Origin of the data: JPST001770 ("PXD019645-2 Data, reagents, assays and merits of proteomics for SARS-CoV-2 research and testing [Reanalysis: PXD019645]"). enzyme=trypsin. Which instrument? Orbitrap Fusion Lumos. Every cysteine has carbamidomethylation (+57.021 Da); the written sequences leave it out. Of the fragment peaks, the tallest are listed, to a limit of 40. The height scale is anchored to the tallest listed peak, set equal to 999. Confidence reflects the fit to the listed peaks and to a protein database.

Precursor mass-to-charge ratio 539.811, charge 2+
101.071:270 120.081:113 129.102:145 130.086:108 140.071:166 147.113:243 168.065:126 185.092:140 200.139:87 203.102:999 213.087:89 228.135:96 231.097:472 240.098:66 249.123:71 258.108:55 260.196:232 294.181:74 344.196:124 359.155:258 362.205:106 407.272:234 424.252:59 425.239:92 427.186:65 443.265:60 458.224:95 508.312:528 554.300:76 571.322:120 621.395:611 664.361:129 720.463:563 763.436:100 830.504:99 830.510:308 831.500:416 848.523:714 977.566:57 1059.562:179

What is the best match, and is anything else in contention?
  TEQVITFLK [99%]

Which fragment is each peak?
y1 (147.113), y2 (260.196), y4 (508.312), y5 (621.395), y6 (720.463), y7 (848.523), y8 (977.566), b2 (231.097), b3 (359.155), b4 (458.224), y1-H2O (129.102), y1-NH3 (130.086), y7-H2O (830.510), y7-NH3 (831.500), b2-H2O (213.087), a2 (203.102), internal QV-CO (200.139), internal QV (228.135), internal EQ-H2O (240.098), internal TF (249.123), internal EQ (258.108), internal ITF-H2O (344.196), internal ITF (362.205), imm Q (101.071), imm F (120.081)